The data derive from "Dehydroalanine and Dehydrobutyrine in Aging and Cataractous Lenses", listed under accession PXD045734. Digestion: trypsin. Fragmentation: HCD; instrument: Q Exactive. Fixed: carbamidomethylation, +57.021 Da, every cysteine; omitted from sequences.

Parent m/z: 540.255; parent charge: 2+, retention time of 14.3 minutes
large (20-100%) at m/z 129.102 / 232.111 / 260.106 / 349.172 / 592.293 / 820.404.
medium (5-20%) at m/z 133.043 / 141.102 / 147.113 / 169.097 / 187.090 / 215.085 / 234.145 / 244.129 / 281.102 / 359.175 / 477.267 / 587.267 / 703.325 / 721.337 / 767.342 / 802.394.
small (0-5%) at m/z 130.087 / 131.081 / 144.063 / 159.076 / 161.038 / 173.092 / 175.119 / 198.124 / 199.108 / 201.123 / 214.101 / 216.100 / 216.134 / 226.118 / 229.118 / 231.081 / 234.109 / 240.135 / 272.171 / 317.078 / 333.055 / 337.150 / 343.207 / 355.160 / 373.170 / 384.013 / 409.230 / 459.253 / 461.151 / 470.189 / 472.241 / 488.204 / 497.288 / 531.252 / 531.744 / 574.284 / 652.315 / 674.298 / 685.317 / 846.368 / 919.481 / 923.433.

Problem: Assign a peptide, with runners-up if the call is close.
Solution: CVVEDKN[Deamidated]SK, probability 99%

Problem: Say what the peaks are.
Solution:
* 129.102 = y1-H2O
* 130.087 = y1-NH3
* 133.043 = a1
* 147.113 = y1
* 201.123 = int(VE-CO)
* 216.134 = y2-H2O
* 229.118 = int(VE)
* 232.111 = a2
* 234.145 = y2
* 244.129 = int(DK)
* 260.106 = b2
* 349.172 = y3
* 355.160 = int(EDK-H2O)
* 359.175 = b3
* 373.170 = int(EDK)
* 459.253 = y4-H2O
* 472.241 = int(VEDK)
* 477.267 = y4
* 531.252 = prec-H2O^2
* 531.744 = prec-NH3^2
* 574.284 = y5-H2O
* 592.293 = y5
* 703.325 = y6-H2O
* 721.337 = y6
* 802.394 = y7-H2O
* 820.404 = y7
* 846.368 = b7
* 919.481 = y8

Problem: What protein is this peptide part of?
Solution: Limbic system-associated membrane protein (LSAMP, Q13449), residues 53 to 61.

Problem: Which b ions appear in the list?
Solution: b2, b3 and b7.

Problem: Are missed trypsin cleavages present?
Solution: n = 1; after K6.

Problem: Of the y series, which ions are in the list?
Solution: y1, y2, y3, y4, y5, y6, y7 and y8.